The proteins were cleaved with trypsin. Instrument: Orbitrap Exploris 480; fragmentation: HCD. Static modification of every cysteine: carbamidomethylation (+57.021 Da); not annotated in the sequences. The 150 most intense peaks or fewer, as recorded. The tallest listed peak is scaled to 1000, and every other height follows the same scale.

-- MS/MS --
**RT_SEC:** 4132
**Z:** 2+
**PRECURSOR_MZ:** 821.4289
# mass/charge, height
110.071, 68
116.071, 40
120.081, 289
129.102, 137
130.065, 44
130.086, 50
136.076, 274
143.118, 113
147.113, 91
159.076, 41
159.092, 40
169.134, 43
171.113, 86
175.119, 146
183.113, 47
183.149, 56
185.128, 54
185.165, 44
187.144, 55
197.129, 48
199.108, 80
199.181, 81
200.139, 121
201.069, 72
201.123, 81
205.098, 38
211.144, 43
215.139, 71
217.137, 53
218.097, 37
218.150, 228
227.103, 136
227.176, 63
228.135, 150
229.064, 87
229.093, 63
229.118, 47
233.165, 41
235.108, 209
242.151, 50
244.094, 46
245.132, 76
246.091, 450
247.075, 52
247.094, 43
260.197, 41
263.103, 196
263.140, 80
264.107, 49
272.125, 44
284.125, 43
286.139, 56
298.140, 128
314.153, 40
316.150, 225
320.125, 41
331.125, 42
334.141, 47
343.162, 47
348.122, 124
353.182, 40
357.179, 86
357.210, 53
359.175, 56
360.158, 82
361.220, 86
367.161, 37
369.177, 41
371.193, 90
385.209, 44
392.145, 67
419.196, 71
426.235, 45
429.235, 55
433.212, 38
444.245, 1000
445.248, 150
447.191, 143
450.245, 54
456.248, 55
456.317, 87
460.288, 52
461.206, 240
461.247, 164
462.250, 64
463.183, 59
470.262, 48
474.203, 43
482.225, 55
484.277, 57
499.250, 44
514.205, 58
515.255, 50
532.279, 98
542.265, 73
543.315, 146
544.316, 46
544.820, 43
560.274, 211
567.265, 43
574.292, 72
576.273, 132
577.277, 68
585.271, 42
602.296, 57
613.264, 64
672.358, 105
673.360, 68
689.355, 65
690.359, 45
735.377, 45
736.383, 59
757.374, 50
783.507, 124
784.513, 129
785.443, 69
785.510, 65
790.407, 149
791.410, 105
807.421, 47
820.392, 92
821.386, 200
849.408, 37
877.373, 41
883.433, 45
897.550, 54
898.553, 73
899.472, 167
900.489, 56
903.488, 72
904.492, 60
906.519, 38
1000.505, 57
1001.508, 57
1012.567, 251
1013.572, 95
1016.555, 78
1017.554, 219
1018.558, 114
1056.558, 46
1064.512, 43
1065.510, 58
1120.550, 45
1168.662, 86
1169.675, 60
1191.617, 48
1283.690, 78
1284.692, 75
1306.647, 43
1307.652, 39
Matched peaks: 444.245 [y4+] | 246.091 [b2+] | 1012.567 [y9+] | 218.150 [y2+] | 445.248 [y4+ isotope] | 543.315 [y5+] | 129.102 [y1-H2O+] | 298.140 [int(PEA)] | 200.139 [y2-H2O+] | 672.358 [y6+] | 1013.572 [y9+ isotope] | 147.113 [y1+] | 229.064 [b2-NH3+] | 1168.662 [y11+] | 357.179 [int(NIE)] | 201.123 [y2-NH3+] | 1283.690 [y12+] | 1284.692 [y12+ isotope] | 785.443 [y7+] | 673.360 [y6+ isotope] | 613.264 [b6-NH3+] | 359.175 [b3+] | 286.139 [int(LDG)] | 456.248 [int(NIEV)] | 450.245 [y8++] | 130.086 [y1-NH3+] | 470.262 [int(INIE)] | 343.162 [int(NLD)] | 544.316 [y5+ isotope] | 426.235 [y4-H2O+] | 385.209 [int(LDGV)] | 272.125 [int(DGV)] | 247.094 [b2+ isotope] | 474.203 [b4+] | 218.097 [a2+]
Interpretation: MNLDGVINIEVPEAK
Probability: 99%
Mass error: -0.7 ppm | Explained intensity: 32% | Cleavages seen: 11 of 14 | Order not fixed by the main ion series: M1-N2, G5-V6, P12-E13